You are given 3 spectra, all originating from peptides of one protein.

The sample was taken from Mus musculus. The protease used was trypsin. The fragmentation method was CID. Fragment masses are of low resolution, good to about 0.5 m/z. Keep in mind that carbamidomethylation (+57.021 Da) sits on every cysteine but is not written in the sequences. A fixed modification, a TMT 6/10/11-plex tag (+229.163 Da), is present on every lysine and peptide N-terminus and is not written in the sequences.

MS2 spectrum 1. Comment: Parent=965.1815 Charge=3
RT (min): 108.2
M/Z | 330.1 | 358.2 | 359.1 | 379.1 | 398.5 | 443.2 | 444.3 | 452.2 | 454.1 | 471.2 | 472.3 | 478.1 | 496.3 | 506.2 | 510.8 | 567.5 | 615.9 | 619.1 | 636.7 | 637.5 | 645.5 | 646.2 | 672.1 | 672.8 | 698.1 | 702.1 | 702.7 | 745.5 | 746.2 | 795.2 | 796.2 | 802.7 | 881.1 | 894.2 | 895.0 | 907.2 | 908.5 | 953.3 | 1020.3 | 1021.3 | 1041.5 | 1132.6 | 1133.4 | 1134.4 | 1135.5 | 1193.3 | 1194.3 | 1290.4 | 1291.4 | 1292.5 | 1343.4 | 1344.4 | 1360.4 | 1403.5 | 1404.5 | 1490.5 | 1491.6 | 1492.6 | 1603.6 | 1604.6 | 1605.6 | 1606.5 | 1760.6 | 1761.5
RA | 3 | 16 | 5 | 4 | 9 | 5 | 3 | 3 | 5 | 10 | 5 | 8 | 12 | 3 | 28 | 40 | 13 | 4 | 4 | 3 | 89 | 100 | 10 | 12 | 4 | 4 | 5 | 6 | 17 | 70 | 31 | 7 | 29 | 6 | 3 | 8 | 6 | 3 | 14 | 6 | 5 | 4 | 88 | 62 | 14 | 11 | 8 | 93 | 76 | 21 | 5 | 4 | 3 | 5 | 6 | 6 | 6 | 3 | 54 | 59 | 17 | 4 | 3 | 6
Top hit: FELCQLLPLFLPPTTVPPECHR, very strong, 99%
Ion assignments: 698.1 y5, 795.2 y6 +P, 398.5 y6^2+, 894.2 y7 +V, 1193.3 y10 +PTT, 1290.4 y11 +P, 646.2 y11^2+, 1403.5 y12 +L, 702.7 y12^2+, 881.1 y15^2+ +PLF, 506.2 b2 +FE, 619.1 b3 +L, 907.2 b5 +CQ, 1020.3 b6 +L, 510.8 b6^2+, 1133.4 b7 +L, 615.9 b8^2+ +P, 672.1 b9^2+ +L, 1490.5 b10 +F, 636.7 y11-H2O^2+, 478.1 a2, 796.2 y6 iso1, 895.0 y7 iso1, 1021.3 b6 iso1, 1134.4 b7 iso1, 1194.3 y10 iso1, 1291.4 y11 iso1, 1491.6 b10 iso1

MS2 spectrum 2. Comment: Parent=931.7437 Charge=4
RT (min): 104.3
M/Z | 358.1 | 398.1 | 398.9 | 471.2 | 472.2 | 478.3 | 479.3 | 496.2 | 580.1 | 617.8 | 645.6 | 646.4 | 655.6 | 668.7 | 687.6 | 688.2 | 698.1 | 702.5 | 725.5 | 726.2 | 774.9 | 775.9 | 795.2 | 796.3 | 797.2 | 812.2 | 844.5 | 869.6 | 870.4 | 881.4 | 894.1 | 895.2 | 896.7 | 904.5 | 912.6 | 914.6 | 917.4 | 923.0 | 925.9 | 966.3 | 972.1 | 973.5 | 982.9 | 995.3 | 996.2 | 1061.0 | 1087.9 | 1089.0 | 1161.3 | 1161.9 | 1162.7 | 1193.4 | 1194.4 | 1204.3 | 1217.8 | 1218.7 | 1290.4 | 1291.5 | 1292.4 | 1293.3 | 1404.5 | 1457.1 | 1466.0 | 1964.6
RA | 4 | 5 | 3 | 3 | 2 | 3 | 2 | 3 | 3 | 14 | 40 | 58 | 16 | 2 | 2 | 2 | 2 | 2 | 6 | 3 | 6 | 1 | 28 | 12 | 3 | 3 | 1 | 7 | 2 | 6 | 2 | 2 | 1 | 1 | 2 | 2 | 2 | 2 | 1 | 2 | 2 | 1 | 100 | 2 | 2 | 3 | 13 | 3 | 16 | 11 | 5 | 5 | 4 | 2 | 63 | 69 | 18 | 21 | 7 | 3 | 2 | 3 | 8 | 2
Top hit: AEDASKFELCQLLPLFLPPTTVPPECHR, very strong, 99%
Ion assignments: 795.2 y6, 398.1 y6^2+, 1193.4 y10, 1290.4 y11 +P, 645.6 y11^2+, 702.5 y12^2+ +L, 881.4 y15^2+ +PLF, 725.5 b9^2+, 869.6 b11^2+ +CQ, 982.9 b13^2+ +LL, 1087.9 b15^2+ +PL, 1161.3 b16^2+ +F, 1217.8 b17^2+ +L, 796.3 y6 iso1

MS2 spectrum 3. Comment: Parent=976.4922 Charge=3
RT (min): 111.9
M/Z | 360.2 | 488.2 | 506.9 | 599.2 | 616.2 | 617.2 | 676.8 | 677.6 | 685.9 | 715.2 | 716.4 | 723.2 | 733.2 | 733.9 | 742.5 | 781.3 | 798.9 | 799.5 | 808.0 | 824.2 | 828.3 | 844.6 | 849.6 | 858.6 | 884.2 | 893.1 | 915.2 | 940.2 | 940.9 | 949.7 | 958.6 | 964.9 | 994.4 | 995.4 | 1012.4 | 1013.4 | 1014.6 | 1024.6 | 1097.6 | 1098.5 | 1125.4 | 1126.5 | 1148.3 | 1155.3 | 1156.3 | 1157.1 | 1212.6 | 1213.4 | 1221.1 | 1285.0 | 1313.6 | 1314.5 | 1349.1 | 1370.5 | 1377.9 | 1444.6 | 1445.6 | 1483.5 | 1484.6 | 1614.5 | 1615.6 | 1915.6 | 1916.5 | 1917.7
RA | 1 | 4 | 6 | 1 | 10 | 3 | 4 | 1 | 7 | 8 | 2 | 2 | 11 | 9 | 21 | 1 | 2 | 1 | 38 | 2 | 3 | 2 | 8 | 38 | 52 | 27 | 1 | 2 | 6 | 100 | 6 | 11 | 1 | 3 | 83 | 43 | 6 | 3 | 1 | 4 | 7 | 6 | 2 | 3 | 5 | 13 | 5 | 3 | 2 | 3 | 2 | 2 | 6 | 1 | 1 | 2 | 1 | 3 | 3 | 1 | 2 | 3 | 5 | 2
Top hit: DACFTSLMNTLMTSLPSLVQQQGR, very strong, 99%
Ion assignments: 488.2 y4, 616.2 y5 +Q, 715.2 y6 +V, 828.3 y7 +L, 1012.4 y9 +PS, 506.9 y9^2+, 1125.4 y10 +L, 1212.6 y11 +S, 1313.6 y12 +T, 1444.6 y13 +M, 723.2 b4, 1024.6 b7 +TSL, 1155.3 b8 +M, 1370.5 b10 +NT, 1483.5 b11 +L, 742.5 b11^2+, 808.0 b12^2+ +M, 858.6 b13^2+ +T, 1915.6 b15 +SL, 958.6 b15^2+, 995.4 y9-NH3, 733.2 b11-H2O^2+, 798.9 b12-H2O^2+, 949.7 b15-H2O^2+, 893.1 b6-H2O or b14-H2O^2+, 617.2 y5 iso1, 716.4 y6 iso1, 1013.4 y9 iso1, 1126.5 y10 iso1, 1213.4 y11 iso1, 1445.6 y13 iso1, 1484.6 b11 iso1

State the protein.
Neurochondrin (Ncdn, Q9Z0E0).

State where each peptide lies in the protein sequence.
AEDASKFELCQLLPLFLPPTTVPPECHR (232-259), FELCQLLPLFLPPTTVPPECHR (238-259), DACFTSLMNTLMTSLPSLVQQQGR (539-562).

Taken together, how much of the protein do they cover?
They cover 7% of the protein, 52 of its 729 residues.